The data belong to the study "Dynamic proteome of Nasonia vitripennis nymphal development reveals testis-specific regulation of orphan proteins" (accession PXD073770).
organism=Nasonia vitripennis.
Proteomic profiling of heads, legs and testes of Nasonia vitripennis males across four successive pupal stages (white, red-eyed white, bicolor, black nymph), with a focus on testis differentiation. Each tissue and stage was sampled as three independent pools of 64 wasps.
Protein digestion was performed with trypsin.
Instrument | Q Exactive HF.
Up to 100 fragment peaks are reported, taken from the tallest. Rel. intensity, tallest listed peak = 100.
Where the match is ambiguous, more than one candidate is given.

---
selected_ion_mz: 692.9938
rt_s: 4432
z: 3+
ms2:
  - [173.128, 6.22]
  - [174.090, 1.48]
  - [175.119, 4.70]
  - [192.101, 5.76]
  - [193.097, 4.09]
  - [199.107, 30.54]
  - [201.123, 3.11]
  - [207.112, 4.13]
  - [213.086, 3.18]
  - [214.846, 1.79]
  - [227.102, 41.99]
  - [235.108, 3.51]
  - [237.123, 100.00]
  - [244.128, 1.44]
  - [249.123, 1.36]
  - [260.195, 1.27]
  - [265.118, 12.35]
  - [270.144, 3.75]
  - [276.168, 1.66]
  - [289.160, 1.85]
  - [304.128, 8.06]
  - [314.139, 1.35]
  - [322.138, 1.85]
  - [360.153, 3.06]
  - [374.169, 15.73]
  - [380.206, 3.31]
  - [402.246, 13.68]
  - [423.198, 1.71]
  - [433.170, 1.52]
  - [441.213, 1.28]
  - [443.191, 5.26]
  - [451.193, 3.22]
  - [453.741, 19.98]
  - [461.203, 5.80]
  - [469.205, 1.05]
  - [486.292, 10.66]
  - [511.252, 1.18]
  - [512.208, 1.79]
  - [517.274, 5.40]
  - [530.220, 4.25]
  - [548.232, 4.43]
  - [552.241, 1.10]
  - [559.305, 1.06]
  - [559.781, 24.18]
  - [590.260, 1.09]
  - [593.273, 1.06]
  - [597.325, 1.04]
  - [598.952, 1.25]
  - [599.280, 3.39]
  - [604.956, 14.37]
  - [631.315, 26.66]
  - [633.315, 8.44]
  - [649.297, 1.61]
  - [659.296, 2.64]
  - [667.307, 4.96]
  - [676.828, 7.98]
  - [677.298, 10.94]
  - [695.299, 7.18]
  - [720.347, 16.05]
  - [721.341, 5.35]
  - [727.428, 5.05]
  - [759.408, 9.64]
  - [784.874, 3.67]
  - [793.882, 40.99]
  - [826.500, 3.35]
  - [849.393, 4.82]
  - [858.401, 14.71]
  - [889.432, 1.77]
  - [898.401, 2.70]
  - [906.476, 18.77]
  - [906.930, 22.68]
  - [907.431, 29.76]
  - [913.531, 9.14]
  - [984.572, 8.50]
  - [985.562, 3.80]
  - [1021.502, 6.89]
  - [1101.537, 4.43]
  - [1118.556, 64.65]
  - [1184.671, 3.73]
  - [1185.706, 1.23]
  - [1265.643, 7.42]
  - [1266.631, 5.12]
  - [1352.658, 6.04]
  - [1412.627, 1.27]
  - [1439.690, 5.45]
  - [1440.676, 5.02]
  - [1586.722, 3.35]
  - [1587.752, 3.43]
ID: TYPEFSSFPDFKNDLNR
Reliability: 99%
Modifications: none; Chemical formula: C95H133N23O30; Precursor mass error: +0.3 ppm; Explained intensity: 79%; Cleavages seen: 15 of 16; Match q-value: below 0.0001; Protein: Uncharacterized protein (A0A7M7Q3P4); Neutral mass: 2075.960 Da; Residues the ladder does not order: T1-Y2
Matched peaks: 175.12 [y_1], 199.11 [int(PE-28)], 207.11 [int(FS-28)], 213.09 [int(PD)], 227.10 [int(PE)], 235.11 [int(FS)], 237.12 [a_2], 265.12 [b_2], 276.17 [int(FK)], 289.16 [y_2], 304.13 [int(FSS-18)], 322.14 [int(FSS)], 360.15 [int(FPD)], 374.17 [int(PEF)], 380.21 [y_6(2+)], 402.25 [y_3], 453.74 [y_7(2+)], 461.20 [int(PEFS)], 469.21 [int(FSSF)], 511.25 [y_8(2+)], 517.27 [y_4], 548.23 [int(PEFSS)], 559.78 [y_9(2+)], 604.96 [y_15(3+)], 631.32 [y_5], 633.32 [y_10(2+)], 676.83 [y_11(2+)], 695.30 [int(PEFSSF)], 720.35 [y_12(2+)], 759.41 [y_6], 784.87 [y_13-18(2+)], 793.88 [y_13(2+)], 849.39 [y_14-18(2+)], 858.40 [y_14(2+)], 906.48 [y_7], 906.93 [y_15(2+)], 907.43 [y_15(2+) M+1], 1021.50 [y_8], 1101.54 [y_9-17], 1118.56 [y_9], 1352.66 [y_11], 1439.69 [y_12]